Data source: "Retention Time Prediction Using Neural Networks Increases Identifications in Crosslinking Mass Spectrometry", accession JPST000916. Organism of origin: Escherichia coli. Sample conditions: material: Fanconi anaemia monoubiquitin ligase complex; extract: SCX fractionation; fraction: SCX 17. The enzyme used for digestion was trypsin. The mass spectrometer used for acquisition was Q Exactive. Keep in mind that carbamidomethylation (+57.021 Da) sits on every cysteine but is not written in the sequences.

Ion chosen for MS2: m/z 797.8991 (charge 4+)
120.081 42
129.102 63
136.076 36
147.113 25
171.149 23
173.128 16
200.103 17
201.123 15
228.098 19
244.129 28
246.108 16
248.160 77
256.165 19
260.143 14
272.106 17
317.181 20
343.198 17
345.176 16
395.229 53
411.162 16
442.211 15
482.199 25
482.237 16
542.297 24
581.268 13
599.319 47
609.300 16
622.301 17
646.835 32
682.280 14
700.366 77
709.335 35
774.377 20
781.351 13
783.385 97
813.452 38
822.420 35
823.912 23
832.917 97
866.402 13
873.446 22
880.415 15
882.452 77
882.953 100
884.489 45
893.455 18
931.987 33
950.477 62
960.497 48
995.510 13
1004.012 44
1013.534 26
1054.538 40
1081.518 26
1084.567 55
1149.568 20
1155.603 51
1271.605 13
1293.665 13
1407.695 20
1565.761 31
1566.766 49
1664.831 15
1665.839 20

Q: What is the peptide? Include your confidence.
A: MKAQYSIAGMTSGVVVGTDHAAEAITGFFTK (99%)

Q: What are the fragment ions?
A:
y1: 147.113
y2: 248.160
y3: 395.229
y4: 542.297
y5: 599.319
y6: 700.366
y7: 813.452
y8: 884.489
y9: 1013.534
y10: 1084.567
y11: 1155.603
y12²⁺: 646.835
y13: 1407.695
y15: 1565.761
y15²⁺: 783.385
y16: 1664.831
y16²⁺: 832.917
y17²⁺: 882.452
y18²⁺: 931.987
y19²⁺: 960.497
y20²⁺: 1004.012
y21²⁺: 1054.538
b2: 260.143
b5: 622.301
b6: 709.335
b7: 822.420
b8: 893.455
b9: 950.477
b10: 1081.518
y1-H2O: 129.102
y15-H2O²⁺: 774.377
y16-H2O²⁺: 823.912
y17-H2O²⁺: 873.446
b4-NH3: 442.211
SI-CO internal: 173.128
AQ internal: 200.103
SI internal: 201.123
TSG-H2O internal: 228.098
SGV internal: 244.129
TSG internal: 246.108
GVV internal: 256.165
SGVV internal: 343.198
TSGV internal: 345.176
GTDH internal: 411.162
Imm-F: 120.081
Imm-Y: 136.076
y17²⁺ isotope: 882.953
y15 isotope: 1566.766
y16 isotope: 1665.839

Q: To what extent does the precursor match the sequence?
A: We calculate m/z 797.8993, so the error is -0.3 ppm.

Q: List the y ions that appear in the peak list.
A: y1, y2, y3, y4, y5, y6, y7, y8, y9, y10, y11, y12, y13, y15, y16, y17, y18, y19, y20 and y21.